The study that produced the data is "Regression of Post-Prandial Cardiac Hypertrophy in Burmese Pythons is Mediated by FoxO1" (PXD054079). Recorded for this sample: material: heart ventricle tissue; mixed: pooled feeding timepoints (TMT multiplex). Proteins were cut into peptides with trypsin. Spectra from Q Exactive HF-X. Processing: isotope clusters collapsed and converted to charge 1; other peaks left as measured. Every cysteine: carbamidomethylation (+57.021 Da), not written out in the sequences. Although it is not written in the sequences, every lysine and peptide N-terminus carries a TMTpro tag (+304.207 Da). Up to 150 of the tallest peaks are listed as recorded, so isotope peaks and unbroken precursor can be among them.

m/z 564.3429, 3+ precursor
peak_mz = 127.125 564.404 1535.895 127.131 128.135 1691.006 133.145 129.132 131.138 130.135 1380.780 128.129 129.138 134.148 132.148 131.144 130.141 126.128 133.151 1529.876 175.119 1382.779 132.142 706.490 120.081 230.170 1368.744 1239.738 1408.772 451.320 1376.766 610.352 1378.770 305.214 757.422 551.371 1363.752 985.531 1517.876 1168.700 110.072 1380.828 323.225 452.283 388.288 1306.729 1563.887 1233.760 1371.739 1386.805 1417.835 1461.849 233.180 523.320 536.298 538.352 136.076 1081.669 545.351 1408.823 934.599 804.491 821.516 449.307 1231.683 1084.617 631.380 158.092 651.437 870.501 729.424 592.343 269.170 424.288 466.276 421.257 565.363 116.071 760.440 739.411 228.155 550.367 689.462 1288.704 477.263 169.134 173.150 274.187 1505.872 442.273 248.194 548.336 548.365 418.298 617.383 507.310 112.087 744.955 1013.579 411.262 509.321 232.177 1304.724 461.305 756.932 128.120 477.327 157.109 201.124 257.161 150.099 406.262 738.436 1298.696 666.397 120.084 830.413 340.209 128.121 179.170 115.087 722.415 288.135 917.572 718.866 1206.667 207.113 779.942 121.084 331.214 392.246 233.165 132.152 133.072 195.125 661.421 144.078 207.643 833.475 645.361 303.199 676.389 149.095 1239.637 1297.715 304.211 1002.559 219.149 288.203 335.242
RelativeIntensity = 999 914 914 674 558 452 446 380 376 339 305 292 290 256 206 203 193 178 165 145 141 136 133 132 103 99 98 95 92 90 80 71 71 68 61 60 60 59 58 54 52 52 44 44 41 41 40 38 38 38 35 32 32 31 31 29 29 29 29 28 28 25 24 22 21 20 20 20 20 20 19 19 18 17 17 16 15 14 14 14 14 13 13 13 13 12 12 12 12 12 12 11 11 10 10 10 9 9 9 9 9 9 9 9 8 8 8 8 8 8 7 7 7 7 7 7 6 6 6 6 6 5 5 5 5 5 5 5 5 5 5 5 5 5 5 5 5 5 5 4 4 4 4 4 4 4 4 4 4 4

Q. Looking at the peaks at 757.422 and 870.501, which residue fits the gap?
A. The gap comes to 113.079. The residue that fits is leucine or isoleucine (L/I), residue mass 113.084.

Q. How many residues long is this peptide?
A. Its length is 9 residues.

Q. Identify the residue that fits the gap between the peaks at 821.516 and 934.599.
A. With a residue mass of 113.084, leucine or isoleucine (L/I) matches the gap of 113.083.

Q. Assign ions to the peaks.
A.
ion	m/z
y1	175.119
y2	274.187
y3	706.490
y4	821.516
y4^2+	411.262
y5	934.599
y6	1081.669
y7	1168.700
y8	1239.738
b1	452.283
b2	523.320
b3	610.352
b4	757.422
b5	870.501
b6	985.531
b7	1417.835
y1-H2O	157.109
y1-NH3	158.092
y2-NH3	257.161
y3-NH3	689.462
y4-NH3	804.491
y5-NH3	917.572
b3-H2O	592.343
b4-H2O	739.411
a1	424.288
a4	729.424
parent	1691.006
internal IDK	661.421
R-NH3 immonium	112.087
F immonium	120.081
intact tag	305.214
reporter ion	126.128
reporter ion	127.125
reporter ion	127.131
reporter ion	128.129
reporter ion	128.135
reporter ion	129.132
reporter ion	129.138
reporter ion	130.135
reporter ion	130.141
reporter ion	131.138
reporter ion	131.144
reporter ion	132.142
reporter ion	132.148
reporter ion	132.152
reporter ion	133.145
reporter ion	133.151
reporter ion	134.148
F immonium M+1	121.084

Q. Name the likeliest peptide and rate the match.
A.
1. FASFIDKVR (confidence 99%)

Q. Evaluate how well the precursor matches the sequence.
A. +0.3 ppm, based on a calculated m/z of 564.3427.

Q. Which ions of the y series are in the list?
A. y1, y2, y3, y4, y5, y6, y7 and y8.